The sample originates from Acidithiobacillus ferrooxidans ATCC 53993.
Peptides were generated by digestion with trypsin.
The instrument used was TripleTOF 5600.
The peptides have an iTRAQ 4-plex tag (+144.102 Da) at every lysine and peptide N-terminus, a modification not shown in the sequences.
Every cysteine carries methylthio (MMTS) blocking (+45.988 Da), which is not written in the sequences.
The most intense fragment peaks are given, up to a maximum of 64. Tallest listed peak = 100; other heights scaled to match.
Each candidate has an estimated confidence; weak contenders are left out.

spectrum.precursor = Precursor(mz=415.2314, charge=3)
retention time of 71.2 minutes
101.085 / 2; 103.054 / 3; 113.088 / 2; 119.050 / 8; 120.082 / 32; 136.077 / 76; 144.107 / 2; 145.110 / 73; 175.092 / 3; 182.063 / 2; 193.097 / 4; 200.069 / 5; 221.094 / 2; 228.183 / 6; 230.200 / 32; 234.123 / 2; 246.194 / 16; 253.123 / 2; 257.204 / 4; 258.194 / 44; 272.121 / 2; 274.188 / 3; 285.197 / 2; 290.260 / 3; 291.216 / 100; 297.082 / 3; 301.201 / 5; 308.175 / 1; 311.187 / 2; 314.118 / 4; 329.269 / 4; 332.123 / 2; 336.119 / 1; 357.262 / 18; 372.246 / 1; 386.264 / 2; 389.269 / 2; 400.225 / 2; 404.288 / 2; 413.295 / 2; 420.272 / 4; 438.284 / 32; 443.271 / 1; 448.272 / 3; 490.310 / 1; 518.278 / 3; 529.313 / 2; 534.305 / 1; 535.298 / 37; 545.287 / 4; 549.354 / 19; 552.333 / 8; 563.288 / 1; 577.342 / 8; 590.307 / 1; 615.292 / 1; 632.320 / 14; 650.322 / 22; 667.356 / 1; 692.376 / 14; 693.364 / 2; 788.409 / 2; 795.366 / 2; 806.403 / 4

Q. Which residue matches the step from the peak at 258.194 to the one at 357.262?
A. The gap comes to 99.068. The residue that fits is valine (V), residue mass 99.068.

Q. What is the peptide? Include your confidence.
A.
1. IVGYDNFK [very likely, 95%]

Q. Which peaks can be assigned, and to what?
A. 291.216 y1, 136.077 immonium Y, 145.110 tag ion, 258.194 b1, 535.298 y3-NH3, 438.284 y2, 230.200 a1, 120.082 immonium F, 650.322 y4-NH3, 549.354 a4, 357.262 b2, 692.376 b5, 552.333 y3, 577.342 b4, 329.269 a2, 193.097 internal-GY-CO, 420.272 y2-H2O, 274.188 y1-NH3, 221.094 internal-GY, 788.409 b6-H2O, 336.119 internal-GYD, 667.356 y4

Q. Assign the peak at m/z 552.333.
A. That peak, m/z 552.333, is y3: the last 3 residues (NFK), charge 1+.

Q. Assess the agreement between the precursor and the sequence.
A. Using the theoretical m/z of 415.2357, one obtains an error of -10.3 ppm.

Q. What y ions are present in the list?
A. y1, y2, y3 and y4.